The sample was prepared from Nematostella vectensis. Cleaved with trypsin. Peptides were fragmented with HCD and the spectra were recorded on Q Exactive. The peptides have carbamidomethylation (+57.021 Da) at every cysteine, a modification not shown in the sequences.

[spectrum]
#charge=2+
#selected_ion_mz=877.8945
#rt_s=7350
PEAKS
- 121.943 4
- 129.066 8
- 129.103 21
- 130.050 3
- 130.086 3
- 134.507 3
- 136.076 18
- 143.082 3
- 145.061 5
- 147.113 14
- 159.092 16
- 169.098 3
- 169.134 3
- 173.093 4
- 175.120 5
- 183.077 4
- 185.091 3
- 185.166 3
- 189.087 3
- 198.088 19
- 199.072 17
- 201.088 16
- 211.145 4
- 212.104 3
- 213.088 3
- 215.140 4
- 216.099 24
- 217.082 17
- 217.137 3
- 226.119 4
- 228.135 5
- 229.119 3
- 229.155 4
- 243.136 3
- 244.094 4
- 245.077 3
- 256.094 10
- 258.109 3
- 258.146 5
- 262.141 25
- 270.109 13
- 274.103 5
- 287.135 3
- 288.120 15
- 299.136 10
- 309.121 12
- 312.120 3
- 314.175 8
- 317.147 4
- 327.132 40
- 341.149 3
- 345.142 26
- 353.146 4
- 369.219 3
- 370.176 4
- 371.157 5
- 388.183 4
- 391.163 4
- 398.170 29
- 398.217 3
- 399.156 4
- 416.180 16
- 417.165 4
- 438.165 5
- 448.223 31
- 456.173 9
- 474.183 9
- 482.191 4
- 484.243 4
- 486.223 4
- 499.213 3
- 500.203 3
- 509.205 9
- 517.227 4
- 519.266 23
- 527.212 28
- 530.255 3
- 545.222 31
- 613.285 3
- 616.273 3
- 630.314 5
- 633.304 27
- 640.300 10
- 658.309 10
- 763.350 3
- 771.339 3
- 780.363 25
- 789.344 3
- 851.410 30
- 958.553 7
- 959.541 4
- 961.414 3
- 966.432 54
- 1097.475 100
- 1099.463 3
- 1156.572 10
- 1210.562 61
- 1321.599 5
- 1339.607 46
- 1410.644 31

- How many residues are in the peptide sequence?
  Residues: 16.

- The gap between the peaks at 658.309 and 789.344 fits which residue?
  It works out to 131.035, which fits methionine (M) (residue mass 131.040).

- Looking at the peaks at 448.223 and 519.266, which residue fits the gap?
  The distance between the peaks is 71.043, which fits the residue mass of alanine (A), 71.037.

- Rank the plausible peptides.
  AGSEAEIMDAFNAWDK
Estimated probability: 0.99

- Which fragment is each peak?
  {"1097.475": "y(9)", "1210.562": "y(10)", "966.432": "y(8)", "1339.607": "y(11)", "327.132": "b(4)-H2O", "1410.644": "y(12)", "448.223": "y(3)", "545.222": "b(6)", "851.410": "y(7)", "398.170": "b(5)-H2O", "527.212": "b(6)-H2O", "633.304": "y(5)", "345.142": "b(4)", "262.141": "y(2)", "780.363": "y(6)", "216.099": "b(3)", "519.266": "y(4)", "129.103": "y(1)-H2O", "198.088": "b(3)-H2O", "199.072": "internal SE-H2O", "217.082": "internal SE", "416.180": "b(5)", "201.088": "internal EA", "159.092": "Imm-W", "288.120": "internal SEA", "147.113": "y(1)", "270.109": "internal SEA-H2O", "256.094": "internal GSE-H2O", "658.309": "b(7)", "640.300": "b(7)-H2O", "129.066": "b(2)", "314.175": "internal AEI", "1321.599": "y(11)-H2O", "630.314": "a(7)", "145.061": "internal GS", "274.103": "internal GSE", "317.147": "a(4)", "215.140": "internal EI-CO", "173.093": "internal EA-CO", "183.077": "internal EA-H2O", "388.183": "a(5)", "417.165": "internal SEAE", "517.227": "a(6)", "771.339": "b(8)-H2O", "616.273": "y(5)-NH3", "130.086": "y(1)-NH3", "789.344": "b(8)", "243.136": "internal EI", "763.350": "y(6)-NH3", "189.087": "internal SE-CO"}

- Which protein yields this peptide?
  EF-hand domain-containing protein (NEMVEDRAFT_v1g247005, A7SRU9), residues 75 to 90.

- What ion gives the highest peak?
  The m/z 1097.475 peak is y(9), meaning the last 9 residues (MDAFNAWDK), charge 1+.